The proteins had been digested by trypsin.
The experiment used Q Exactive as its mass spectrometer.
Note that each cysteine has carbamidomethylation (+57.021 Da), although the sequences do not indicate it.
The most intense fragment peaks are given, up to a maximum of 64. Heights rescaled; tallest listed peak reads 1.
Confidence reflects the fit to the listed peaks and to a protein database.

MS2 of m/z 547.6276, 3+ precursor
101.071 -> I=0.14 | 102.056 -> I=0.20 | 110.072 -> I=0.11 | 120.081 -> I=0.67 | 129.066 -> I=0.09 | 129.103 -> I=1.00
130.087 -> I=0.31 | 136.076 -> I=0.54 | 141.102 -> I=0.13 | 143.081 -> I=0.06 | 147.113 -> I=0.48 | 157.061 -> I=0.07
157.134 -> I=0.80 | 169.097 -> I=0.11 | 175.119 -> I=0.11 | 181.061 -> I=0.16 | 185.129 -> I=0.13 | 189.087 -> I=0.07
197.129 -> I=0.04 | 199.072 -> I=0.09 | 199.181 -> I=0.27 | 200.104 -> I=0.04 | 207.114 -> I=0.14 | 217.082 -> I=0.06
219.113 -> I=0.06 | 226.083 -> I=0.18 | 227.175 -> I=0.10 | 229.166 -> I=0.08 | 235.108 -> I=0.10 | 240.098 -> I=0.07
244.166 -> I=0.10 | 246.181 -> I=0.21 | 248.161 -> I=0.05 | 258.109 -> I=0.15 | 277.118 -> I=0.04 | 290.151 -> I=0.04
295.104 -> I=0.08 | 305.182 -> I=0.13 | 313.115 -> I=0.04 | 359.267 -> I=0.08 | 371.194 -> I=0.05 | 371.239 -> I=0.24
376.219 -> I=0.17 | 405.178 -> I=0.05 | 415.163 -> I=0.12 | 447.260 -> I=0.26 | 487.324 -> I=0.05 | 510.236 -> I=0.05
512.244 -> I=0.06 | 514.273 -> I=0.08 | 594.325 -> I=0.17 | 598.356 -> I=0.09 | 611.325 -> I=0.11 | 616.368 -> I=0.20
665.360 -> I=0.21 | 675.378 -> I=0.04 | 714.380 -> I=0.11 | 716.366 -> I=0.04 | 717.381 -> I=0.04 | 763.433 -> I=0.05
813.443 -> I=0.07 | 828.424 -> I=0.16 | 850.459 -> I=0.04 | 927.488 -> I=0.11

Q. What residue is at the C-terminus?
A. Residue: lysine (K).

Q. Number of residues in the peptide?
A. Its length is 16 residues.

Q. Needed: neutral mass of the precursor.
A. The calculation (m/z − 1.00728) × 3 returns 1639.861 Da.

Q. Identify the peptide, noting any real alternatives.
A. AIDTGKQVYAFAAGTK
Probability: 0.99

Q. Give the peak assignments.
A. 101.071 (imm(Q)); 120.081 (imm(F)); 129.066 (internal AG); 129.103 (y1-H2O); 130.087 (y1-NH3); 136.076 (imm(Y)); 143.081 (internal AA); 147.113 (y1); 157.134 (a2); 185.129 (b2); 189.087 (internal DT-CO); 199.072 (internal DT-H2O); 200.104 (internal AAG); 207.114 (internal YA-CO); 217.082 (internal DT); 219.113 (internal AF); 235.108 (internal YA); 248.161 (y2); 290.151 (internal AFA); 305.182 (y3); 376.219 (y4); 447.260 (y5); 594.325 (y6); 665.360 (y7); 714.380 (b7); 813.443 (b8); 828.424 (y8); 927.488 (y9)
Probably mixed in: ENSFEQIVK (2+), giving 246.181 (y2); 359.267 (y3); 487.324 (y4); 616.368 (y5); 763.433 (y6)